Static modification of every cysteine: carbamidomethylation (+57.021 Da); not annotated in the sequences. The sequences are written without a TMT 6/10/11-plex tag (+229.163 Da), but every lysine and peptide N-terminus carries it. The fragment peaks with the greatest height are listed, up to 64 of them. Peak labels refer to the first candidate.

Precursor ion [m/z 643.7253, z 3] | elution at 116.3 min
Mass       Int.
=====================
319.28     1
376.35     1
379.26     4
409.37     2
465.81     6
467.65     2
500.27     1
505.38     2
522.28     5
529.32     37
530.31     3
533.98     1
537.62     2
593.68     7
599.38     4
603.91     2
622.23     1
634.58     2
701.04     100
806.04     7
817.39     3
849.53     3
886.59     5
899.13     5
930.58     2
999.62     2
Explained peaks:
* 529.32 = y5
* 886.59 = y6
* 999.62 = y7
* 817.39 = b6
* 930.58 = b7
* 465.81 = b7(2+)
* 522.28 = b8(2+)
* 701.04 = b9(2+)
* 806.04 = b11(2+)
* 849.53 = b12(2+)
* 899.13 = b13(2+)
* 530.31 = y5 13C
Assignment: M(+15.99)LAAQGLIKPISVN
Conf.: very high
Molecular formula: C81[13C]8H155N19[15N]2O23S; Monoisotopic mass: 1928.1534 Da; Precursor mass error: +0.3 ppm; Explained intensity: 85%; Bond coverage: 7 of 13; Protein: 40S ribosomal protein S25 (PAPYR_1812, A0ABQ8UUD8); Species: Paratrimastix pyriformis; Measured neutral mass: 1928.154 Da; Cleavage: one end was not made by the enzyme

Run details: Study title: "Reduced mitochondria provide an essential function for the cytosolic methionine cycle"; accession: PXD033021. Taxon: Paratrimastix pyriformis. Experimental condition: material: cells; tmt channels: differential centrifugation subcellular fractions (LOPIT). Enzyme used for proteolysis: trypsin. Mass spectrometer Orbitrap Fusion, fragmentation CID. Expect fragment mass errors of up to 0.5 m/z.